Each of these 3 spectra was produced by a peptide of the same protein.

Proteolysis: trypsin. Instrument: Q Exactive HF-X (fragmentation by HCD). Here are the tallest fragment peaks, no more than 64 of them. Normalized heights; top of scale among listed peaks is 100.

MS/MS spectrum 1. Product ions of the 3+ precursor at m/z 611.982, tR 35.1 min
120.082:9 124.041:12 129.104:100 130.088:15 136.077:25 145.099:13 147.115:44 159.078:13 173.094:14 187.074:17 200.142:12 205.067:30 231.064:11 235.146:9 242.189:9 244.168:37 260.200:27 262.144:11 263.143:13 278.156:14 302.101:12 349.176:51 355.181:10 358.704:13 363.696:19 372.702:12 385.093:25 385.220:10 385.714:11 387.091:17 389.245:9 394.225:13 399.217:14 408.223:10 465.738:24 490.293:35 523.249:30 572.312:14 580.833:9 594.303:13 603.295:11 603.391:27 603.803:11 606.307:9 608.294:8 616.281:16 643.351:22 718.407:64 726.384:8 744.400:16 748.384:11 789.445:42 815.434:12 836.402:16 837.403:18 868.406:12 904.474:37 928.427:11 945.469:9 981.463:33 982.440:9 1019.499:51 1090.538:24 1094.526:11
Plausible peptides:
  KAKEDATADDADLTELK [very high, 99%]
Fragment annotation:
129.104,y1-H2O
130.088,y1-NH3
145.099,internal AT-CO
147.115,y1
159.078,internal DA-CO
173.094,internal AT
187.074,internal DA
200.142,b2
231.064,internal DD
242.189,y2-H2O
260.200,y2
302.101,internal ADD
363.696,b7-H2O 2+
372.702,b7 2+
389.245,y3
399.217,b8-H2O 2+
408.223,b8 2+
465.738,b9 2+
490.293,y4
523.249,b10 2+
572.312,b5
606.307,parent-NH3 3+
616.281,b12 2+
643.351,b6
718.407,y6
726.384,b7-H2O
744.400,b7
789.445,y7
815.434,b8
904.474,y8
1019.499,y9
1090.538,y10

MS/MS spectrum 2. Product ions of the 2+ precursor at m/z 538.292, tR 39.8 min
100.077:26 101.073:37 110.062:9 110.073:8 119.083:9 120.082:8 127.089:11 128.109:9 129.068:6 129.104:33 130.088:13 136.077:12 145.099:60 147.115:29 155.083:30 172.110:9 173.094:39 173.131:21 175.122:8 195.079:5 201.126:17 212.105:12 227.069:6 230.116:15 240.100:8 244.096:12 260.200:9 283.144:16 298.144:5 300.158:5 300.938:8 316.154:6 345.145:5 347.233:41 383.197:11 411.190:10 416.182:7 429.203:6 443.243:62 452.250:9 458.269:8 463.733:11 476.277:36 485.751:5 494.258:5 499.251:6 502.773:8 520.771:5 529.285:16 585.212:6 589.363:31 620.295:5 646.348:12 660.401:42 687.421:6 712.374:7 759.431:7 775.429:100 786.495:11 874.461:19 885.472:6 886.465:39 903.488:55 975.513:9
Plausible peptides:
  ATQDALESLK [very high, 99%]
Fragment annotation:
101.073,imm Q
129.104,y1-H2O
130.088,y1-NH3
145.099,a2
147.115,y1
155.083,b2-H2O
173.094,b2
212.105,internal TQ-H2O
230.116,internal TQ
244.096,internal QD
260.200,y2
283.144,b3-H2O
300.158,internal DAL
345.145,internal TQD
347.233,y3
416.182,b4
429.203,internal DALE
443.243,y8-H2O 2+
452.250,y8 2+
458.269,y4-H2O
476.277,y4
494.258,y9-NH3 2+
502.773,y9 2+
529.285,parent-H2O 2+
589.363,y5
660.401,y6
775.429,y7
885.472,y8-H2O
886.465,y8-NH3
903.488,y8
Looks chimeric with: VTDLAEEVAK [z=2] - b2 201.126, b3 316.154, y6 646.348, y7 759.431, y8 874.461, y9 975.513

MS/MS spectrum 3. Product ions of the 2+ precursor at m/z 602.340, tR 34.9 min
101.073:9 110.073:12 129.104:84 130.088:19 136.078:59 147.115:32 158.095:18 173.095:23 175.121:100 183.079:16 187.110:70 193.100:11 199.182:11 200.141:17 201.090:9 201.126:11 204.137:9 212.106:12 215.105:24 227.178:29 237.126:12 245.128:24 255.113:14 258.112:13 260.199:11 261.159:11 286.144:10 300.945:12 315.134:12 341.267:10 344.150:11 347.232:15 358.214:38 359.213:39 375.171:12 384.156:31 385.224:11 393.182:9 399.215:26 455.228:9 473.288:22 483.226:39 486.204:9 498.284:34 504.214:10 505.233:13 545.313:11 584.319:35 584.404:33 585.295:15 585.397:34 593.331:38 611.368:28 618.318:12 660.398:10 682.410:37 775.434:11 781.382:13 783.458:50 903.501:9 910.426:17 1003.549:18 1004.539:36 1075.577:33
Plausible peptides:
  KATQDALESLK [very high, 99%]
Fragment annotation:
101.073,imm Q
129.104,y1-H2O
130.088,y1-NH3
147.115,y1
200.141,b2
260.199,y2
347.232,y3
593.331,parent-H2O 2+
660.398,y6
775.434,y7
903.501,y8
1004.539,y9
1075.577,y10
Looks chimeric with: EAGYTAIVSHR [z=2] - y1 175.121, b2 201.090, b3 258.112, y3 399.215, y4 498.284, y5 611.368, y6 682.410, y7 783.458, y9 1003.549

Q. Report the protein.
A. Chaperone protein DnaK (dnaK, A0AB35FWL2, Leuconostoc gelidum).

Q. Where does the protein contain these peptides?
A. KATQDALESLK (534-544), ATQDALESLK (535-544), KAKEDATADDADLTELK (545-561).

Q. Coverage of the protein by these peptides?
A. 28 of its 614 residues (5%).